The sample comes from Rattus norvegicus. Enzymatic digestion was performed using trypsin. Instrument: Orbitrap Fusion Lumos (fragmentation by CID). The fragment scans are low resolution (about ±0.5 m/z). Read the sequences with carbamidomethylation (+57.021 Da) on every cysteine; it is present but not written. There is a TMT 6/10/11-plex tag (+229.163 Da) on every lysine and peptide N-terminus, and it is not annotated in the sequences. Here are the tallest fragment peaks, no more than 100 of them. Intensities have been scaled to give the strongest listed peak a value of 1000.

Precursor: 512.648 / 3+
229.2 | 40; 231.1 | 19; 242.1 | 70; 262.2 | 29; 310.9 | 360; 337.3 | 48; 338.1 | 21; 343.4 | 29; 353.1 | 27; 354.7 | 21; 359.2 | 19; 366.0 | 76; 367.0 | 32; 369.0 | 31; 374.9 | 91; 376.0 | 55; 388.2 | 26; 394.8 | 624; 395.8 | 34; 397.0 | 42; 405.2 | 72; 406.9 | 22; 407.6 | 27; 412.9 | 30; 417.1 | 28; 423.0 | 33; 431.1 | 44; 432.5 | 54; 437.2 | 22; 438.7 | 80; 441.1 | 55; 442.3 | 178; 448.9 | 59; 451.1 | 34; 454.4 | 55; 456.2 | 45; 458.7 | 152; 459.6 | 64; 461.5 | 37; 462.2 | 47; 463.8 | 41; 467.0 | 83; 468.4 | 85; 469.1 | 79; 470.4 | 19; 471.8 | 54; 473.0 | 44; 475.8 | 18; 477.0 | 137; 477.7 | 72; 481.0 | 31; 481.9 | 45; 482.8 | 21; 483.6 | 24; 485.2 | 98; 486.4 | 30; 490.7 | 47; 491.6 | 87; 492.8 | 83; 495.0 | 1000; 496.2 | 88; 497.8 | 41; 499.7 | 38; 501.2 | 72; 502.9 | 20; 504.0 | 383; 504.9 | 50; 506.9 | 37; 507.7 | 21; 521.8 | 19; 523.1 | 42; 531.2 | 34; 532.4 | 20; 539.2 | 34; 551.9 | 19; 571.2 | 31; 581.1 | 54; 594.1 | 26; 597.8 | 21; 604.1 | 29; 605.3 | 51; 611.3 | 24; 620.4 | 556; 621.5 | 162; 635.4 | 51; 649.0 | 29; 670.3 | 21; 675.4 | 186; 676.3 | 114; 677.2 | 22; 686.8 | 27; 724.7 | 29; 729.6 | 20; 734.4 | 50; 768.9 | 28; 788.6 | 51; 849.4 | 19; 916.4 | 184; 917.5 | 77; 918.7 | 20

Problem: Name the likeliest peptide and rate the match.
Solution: VQFALQPFK (confidence 99%)

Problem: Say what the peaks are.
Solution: 310.9 y3++; 374.9 y4++; 394.8 b5++; 458.7 b6++; 467.0 y6++; 620.4 y3; 621.5 y3 M+1; 675.4 b4; 788.6 b5; 916.4 b6; 917.5 b6 M+1

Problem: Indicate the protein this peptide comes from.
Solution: TRAF-interacting protein with FHA domain-containing protein A (Tifa, Q5XIB9), residues 69 to 77 (not unique: other genes encoding it, 1).

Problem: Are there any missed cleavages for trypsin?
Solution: There are none.

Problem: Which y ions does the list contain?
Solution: y3, y4 and y6.